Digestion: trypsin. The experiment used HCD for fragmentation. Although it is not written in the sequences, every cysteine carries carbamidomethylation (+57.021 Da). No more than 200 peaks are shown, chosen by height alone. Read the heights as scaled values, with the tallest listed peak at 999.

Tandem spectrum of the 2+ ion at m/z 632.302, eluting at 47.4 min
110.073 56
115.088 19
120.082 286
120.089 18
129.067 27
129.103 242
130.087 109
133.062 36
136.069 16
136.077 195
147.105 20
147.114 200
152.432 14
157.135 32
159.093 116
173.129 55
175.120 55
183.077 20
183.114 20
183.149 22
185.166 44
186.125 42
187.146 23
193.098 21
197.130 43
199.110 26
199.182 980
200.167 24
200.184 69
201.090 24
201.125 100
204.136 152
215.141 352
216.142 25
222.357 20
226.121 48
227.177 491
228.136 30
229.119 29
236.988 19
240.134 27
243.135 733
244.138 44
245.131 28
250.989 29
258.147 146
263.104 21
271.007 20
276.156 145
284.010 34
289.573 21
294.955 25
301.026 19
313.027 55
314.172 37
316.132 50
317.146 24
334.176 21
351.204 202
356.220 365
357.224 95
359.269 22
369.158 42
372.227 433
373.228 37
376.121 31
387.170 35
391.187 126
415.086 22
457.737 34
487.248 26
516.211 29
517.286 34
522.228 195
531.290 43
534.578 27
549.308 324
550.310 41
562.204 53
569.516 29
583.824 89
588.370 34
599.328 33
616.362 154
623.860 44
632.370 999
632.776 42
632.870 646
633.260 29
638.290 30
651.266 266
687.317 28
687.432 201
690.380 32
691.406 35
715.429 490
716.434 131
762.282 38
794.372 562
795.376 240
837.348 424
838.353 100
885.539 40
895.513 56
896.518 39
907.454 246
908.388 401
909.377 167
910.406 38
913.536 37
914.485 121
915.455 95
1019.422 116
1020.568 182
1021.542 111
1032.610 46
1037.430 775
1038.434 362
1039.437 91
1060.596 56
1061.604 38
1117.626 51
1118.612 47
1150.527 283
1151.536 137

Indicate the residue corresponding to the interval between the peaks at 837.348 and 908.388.
It works out to 71.040, which fits alanine (A) (residue mass 71.037).

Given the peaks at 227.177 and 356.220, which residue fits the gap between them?
The observed gap, 129.043, agrees with the residue mass of glutamate (E), 129.043.

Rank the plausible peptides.
ILEAWEMN[Deamidated]EK
Probability: 99%
Other contenders: none

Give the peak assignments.
129.103 y1-18, 130.087 y1-17, 147.114 y1, 159.093 imm W, 199.182 a2, 200.184 a2 13C, 215.141 internal LE-28, 216.142 internal LE-28 13C, 227.177 b2, 243.135 internal LE, 244.138 internal LE 13C, 258.147 y2-18, 276.156 y2, 314.172 internal LEA, 316.132 internal WE, 356.220 b3, 357.224 b3 13C, 369.158 internal EAW-18, 376.121 internal EMN[Deamidated], 387.170 internal EAW, 391.187 y3, 516.211 internal EAWE, 522.228 y4, 562.204 internal WEMN[Deamidated], 651.266 y5, 837.348 y6, 838.353 y6 13C, 908.388 y7, 1019.422 y8-18, 1037.430 y8, 1038.434 y8 13C, 1039.437 y8 13C2, 1150.527 y9, 1151.536 y9 13C